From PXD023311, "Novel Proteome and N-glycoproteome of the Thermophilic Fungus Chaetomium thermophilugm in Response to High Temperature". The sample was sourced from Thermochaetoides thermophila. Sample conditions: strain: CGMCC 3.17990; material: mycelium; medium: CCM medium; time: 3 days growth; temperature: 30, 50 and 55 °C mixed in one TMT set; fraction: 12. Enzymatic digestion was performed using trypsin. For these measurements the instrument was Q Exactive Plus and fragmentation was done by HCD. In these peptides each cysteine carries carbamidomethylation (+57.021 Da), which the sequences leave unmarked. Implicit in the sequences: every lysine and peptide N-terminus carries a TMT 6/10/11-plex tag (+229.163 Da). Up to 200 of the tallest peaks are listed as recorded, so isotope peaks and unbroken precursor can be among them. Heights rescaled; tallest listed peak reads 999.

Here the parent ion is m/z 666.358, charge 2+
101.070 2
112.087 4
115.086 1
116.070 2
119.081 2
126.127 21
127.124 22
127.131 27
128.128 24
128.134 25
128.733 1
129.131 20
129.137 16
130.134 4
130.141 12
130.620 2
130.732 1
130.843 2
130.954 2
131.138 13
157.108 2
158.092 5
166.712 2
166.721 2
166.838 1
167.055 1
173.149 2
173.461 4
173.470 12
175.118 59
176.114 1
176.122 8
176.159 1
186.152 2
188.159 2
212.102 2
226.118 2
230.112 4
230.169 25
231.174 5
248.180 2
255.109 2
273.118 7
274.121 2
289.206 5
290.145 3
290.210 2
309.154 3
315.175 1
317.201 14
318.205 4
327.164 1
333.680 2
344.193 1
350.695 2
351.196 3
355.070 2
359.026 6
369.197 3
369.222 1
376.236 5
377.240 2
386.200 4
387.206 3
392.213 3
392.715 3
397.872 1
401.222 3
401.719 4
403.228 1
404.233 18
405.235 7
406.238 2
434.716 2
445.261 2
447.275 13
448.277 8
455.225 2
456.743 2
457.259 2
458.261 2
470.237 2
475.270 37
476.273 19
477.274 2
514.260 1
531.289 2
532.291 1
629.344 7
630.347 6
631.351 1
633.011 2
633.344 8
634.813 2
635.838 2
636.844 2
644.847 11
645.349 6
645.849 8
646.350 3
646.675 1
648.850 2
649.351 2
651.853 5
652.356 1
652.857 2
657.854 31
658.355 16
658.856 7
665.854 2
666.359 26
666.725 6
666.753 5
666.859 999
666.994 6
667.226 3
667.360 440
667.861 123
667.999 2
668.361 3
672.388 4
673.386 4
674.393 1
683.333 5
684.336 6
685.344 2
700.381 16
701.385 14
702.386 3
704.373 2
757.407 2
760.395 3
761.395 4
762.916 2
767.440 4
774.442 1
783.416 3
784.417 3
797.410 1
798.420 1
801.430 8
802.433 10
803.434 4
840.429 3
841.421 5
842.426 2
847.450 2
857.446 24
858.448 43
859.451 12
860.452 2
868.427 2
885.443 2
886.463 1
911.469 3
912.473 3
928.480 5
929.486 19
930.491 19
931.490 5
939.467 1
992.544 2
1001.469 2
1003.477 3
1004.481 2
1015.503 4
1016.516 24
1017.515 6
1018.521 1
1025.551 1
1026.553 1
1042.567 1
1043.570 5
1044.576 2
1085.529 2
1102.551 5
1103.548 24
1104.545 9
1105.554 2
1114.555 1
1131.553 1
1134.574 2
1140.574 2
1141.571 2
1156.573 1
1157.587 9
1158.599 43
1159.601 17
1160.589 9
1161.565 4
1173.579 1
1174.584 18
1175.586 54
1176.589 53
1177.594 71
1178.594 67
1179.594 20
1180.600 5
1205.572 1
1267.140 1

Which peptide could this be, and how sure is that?
SSAPGATQLDR, 0.99

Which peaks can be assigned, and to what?
101.070,immonium Q
112.087,immonium R-NH3
126.127,reporter
127.124,reporter
127.131,reporter
128.128,reporter
128.134,reporter
129.131,reporter
129.137,reporter
130.134,reporter
130.141,reporter
131.138,reporter
157.108,y1-H2O
158.092,y1-NH3
175.118,y1
176.122,y1 M+1
212.102,internal GAT-H2O
226.118,internal APG
230.112,internal GAT
230.169,intact tag
231.174,intact tag M+1
273.118,y2-NH3
274.121,y2-NH3 M+1
289.206,a1
290.145,y2
290.210,a1 M+1
317.201,b1
318.205,b1 M+1
327.164,internal PGAT
376.236,a2
377.240,a2 M+1
386.200,y3-NH3
403.228,y3
404.233,b2
405.235,b2 M+1
406.238,b2 M+2
447.275,a3
448.277,a3 M+1
455.225,internal PGATQ
457.259,b3-H2O
475.270,b3
476.273,b3 M+1
477.274,b3 M+2
514.260,y4-NH3
531.289,y4
532.291,y4 M+1
629.344,b5
666.359,precursor++
672.388,a6
700.381,b6
701.385,b6 M+1
702.386,b6 M+2
760.395,y7
783.416,b7-H2O
784.417,b7-H2O M+1
801.430,b7
857.446,y8
911.469,b8-H2O
912.473,b8-H2O M+1
928.480,y9
929.486,b8
930.491,b8 M+1
931.490,b8 M+2
1025.551,b9-NH3
1026.553,b9-NH3 M+1
1042.567,b9
1140.574,b10-NH3
1141.571,b10-NH3 M+1
1157.587,b10

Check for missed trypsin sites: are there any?
No site was missed.

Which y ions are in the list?
y1, y2, y3, y4, y7, y8 and y9.

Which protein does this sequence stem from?
Uncharacterized protein (CTHT_0012200, G0S135, Chaetomium thermophilum), residues 615 to 625.